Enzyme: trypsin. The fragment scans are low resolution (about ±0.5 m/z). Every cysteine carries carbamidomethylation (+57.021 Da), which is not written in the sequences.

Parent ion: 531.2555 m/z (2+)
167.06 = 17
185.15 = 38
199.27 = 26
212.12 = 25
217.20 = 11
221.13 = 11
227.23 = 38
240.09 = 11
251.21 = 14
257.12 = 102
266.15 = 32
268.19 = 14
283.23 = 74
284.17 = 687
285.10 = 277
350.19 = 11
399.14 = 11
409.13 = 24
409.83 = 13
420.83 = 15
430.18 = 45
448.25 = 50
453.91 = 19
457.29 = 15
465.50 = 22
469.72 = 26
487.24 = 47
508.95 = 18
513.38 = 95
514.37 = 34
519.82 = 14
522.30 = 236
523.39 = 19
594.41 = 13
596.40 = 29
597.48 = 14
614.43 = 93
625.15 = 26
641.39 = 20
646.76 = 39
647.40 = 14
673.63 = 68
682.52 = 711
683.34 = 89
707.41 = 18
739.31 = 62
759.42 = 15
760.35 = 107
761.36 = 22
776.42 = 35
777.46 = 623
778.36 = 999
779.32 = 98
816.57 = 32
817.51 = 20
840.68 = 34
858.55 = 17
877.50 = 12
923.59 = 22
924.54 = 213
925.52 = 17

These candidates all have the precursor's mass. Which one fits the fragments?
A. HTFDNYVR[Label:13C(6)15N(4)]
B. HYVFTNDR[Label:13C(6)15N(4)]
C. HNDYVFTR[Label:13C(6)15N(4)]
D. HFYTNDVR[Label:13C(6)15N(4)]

It's D: HFYTNDVR[Label:13C(6)15N(4)]. b and y ions matched: 6 for A, 4 for B, 4 for C and 12 for D.

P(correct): 99%
Peak assignments: 185.15 [y1]; 257.12 [a2 or y4^2]; 284.17 [y2]; 430.18 [b3-H2O]; 448.25 [b3]; 513.38 [y4]; 514.37 [y4+i]; 522.30 [p-H2O^2]; 596.40 [y5-H2O]; 597.48 [y5-H2O+i]; 614.43 [y5]; 760.35 [b6-H2O or y6-NH3]; 777.46 [y6]; 778.36 [b6]; 779.32 [b6+i]; 924.54 [y7]; 925.52 [y7+i]